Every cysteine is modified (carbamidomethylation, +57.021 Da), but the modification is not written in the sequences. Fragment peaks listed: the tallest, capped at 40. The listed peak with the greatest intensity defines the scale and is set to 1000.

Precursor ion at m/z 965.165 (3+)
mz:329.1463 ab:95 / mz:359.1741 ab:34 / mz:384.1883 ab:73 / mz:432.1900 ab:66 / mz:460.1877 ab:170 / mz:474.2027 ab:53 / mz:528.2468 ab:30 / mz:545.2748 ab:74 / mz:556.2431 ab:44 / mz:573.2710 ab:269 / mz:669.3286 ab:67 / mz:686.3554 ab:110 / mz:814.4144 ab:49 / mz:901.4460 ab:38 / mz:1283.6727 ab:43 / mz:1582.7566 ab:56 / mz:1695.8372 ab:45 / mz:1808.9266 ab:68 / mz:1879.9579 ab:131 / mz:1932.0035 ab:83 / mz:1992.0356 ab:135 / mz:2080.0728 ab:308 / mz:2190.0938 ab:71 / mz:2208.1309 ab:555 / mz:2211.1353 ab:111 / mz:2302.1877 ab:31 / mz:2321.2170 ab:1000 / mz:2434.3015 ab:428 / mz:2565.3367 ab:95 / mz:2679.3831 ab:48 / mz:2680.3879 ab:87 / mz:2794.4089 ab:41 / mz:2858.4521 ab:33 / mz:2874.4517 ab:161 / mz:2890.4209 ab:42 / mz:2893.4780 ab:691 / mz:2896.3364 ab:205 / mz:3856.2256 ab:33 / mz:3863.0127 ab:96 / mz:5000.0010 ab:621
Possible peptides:
1) VDNMIIQSIALLDQLDKDINTFSMR [medium]
2) VDNMIIQSIALLDQLDKDINTFAM[Oxidation]R [very low]
Another sequence also explains some of the peaks.
Precursor neutral mass: 2892.473 Da
Interpreted peaks (first sequence): b3 329.1463 | internal-NMI 359.1741 | a4 432.1900 | b4 460.1877 | internal-DNMI 474.2027 | a5 545.2748 | b5-NH3 556.2431 | b5 573.2710 | b6-NH3 669.3286 | b6 686.3554 | b7 814.4144 | b8 901.4460 | y13 1582.7566 | y14 1695.8372 | y15 1808.9266 | y16 1879.9579 | y18 2080.0728 | y19 2208.1309 | y20 2321.2170 | y21 2434.3015 | y22 2565.3367 | y23 2679.3831 | y23 isotope 2680.3879 | y24 2794.4089 | parent 2893.4780

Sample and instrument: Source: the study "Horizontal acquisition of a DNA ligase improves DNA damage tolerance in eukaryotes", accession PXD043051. Sample species: Adineta vaga. Experimental condition: material: whole animal soluble protein extract. Peptides were produced with trypsin as the protease. Which instrument? timsTOF Pro.